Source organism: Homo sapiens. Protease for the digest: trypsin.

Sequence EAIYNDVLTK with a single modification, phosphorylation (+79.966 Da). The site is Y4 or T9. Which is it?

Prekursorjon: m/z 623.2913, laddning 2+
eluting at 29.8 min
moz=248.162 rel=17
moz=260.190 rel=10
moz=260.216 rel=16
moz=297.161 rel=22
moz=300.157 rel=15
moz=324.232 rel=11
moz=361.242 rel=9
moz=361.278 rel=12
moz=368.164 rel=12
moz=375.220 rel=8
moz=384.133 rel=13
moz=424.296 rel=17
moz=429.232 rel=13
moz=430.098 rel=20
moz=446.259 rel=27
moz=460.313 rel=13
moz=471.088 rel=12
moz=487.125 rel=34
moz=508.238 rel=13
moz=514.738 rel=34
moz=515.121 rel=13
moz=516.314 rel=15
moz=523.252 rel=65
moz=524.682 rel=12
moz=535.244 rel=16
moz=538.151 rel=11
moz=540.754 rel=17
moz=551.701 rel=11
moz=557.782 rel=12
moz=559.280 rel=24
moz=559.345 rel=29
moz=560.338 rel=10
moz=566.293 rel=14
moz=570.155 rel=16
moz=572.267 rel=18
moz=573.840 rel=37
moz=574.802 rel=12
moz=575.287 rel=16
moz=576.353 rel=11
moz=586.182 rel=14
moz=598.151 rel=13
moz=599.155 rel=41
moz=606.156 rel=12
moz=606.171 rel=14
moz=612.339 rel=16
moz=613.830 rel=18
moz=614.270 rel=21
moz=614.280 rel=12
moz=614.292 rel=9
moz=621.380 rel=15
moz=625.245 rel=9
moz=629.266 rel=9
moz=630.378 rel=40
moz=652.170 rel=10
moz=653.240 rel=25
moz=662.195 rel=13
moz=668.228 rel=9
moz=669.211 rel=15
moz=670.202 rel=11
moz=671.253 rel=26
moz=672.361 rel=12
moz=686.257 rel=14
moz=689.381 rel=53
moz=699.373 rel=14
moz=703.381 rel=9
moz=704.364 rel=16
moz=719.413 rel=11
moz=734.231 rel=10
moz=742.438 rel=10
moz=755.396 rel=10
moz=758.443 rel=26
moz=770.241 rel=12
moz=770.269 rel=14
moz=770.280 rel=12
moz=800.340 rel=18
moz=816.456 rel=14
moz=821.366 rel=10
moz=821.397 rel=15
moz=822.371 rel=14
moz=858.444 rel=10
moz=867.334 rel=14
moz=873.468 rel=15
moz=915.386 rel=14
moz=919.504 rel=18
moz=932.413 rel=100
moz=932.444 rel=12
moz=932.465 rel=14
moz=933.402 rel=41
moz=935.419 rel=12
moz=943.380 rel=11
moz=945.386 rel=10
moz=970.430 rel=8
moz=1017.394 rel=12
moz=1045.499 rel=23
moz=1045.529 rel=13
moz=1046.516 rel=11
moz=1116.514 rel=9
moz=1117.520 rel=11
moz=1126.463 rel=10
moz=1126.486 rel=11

The site turns out to be Y4: EAIY(+79.97)NDVLTK. There is a fit between y2 at 248.162, b5 at 671.253 and y6 at 689.381 and Y4, and none between y2 at 248.162, b5 at 671.253 and y6 at 689.381 and T9.

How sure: 99%
Fragment ions:
- 248.16: y2
- 361.24: y3
- 429.23: internal-DVLT
- 460.31: y4
- 514.74: y8-17^2+
- 523.25: y8^2+
- 614.29: precursor-18^2+
- 653.24: b5-18
- 671.25: b5
- 672.36: y6-17
- 689.38: y6
- 867.33: b7-18
- 915.39: y7-17
- 932.41: y7
- 1045.50: y8